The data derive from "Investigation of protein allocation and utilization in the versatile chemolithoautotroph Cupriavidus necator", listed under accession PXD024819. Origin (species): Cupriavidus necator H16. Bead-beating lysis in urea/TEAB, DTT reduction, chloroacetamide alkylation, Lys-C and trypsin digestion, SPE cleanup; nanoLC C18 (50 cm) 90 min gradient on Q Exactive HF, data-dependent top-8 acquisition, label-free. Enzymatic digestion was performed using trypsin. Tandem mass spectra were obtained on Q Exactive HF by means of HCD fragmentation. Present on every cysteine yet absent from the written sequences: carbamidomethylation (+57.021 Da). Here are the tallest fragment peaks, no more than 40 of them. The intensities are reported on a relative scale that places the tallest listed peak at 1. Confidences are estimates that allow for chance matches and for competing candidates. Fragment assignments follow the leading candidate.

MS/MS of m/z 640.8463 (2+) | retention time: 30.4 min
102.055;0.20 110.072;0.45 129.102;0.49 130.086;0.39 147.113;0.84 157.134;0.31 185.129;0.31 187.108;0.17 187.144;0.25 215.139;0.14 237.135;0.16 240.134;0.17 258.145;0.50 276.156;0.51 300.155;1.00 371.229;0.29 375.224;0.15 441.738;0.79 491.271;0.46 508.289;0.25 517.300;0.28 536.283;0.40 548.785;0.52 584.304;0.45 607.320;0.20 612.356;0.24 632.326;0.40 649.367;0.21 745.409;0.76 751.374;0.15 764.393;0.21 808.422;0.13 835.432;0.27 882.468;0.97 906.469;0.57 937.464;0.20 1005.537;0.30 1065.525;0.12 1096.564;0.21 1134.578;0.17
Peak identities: y1 at 147.113, y2 at 276.156, y3 at 375.224, y5 at 517.300, y6 at 632.326, y7 at 745.409, y8 at 882.468, y8^2 at 441.738, y9^2 at 491.271, y10 at 1096.564, y10^2 at 548.785, y11^2 at 584.304, b2 at 185.129, b3 at 300.155, b5 at 536.283, b6 at 649.367, b7 at 764.393, b8 at 835.432, b9 at 906.469, b10 at 1005.537, b11 at 1134.578, y1-H2O at 129.102, y1-NH3 at 130.086, y2-H2O at 258.145, a2 at 157.134, a5 at 508.289, internal VH at 237.135, Imm-E at 102.055, Imm-H at 110.072
Rank 1: LADVHLDAAVEK
How sure: 0.99
Theoretical neutral mass: 1279.6772 Da; Precursor mass error: +0.6 ppm; Matched intensity: 86%